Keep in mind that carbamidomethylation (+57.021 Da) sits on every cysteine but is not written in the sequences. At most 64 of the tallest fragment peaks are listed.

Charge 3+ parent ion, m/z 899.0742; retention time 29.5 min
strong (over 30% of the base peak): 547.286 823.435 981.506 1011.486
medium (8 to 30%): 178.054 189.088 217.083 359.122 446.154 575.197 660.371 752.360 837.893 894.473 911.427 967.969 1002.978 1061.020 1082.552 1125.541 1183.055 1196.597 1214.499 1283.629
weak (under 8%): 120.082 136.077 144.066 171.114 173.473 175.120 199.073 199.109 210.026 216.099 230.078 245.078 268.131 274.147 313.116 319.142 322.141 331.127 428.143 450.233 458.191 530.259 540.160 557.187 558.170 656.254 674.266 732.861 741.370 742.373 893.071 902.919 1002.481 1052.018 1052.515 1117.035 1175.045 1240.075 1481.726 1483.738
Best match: unknown

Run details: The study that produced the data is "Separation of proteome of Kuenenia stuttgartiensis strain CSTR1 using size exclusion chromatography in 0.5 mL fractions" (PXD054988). Material from Candidatus Kuenenia stuttgartensis was analysed. Experimental condition: run type: fraction series; strain: CSTR1; material: cell extract; extract: size exclusion fraction F4 (0.5 mL); fraction: F4. Digest: trypsin. Spectra from Orbitrap Fusion, fragmentation method HCD.